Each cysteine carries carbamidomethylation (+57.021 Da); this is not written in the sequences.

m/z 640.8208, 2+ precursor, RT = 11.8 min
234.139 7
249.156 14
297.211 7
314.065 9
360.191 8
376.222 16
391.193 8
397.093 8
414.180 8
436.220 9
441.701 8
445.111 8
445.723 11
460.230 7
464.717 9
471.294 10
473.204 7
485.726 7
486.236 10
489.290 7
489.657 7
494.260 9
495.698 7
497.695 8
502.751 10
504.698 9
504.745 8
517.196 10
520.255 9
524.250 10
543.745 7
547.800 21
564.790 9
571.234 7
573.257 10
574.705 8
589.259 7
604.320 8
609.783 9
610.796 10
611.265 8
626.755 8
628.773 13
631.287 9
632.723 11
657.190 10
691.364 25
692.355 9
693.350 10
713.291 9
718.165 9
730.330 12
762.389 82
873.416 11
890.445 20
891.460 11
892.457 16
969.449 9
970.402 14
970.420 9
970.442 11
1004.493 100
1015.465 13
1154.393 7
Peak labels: y3 (376.222) | y4 (489.290) | y5 (604.320) | y6 (691.364) | y7 (762.389) | y8 (890.445) | y8++ (445.723) | y9 (1004.493) | y9++ (502.751) | b3 (391.193) | y4-H2O (471.294) | y8-NH3 (873.416) | b5-NH3 (573.257) | a2 (249.156)
Sequences that fit: {"YINQASDLTQK": "99%"}
Precursor error: -10.8 ppm | Cleavages seen: 7 of 10 | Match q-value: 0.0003 | Neutral mass: 1279.627 Da

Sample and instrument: Sample conditions: organism: Macaca fascicularis; material: sperm. Cleaved with trypsin. Mass spectrometer: timsTOF Pro.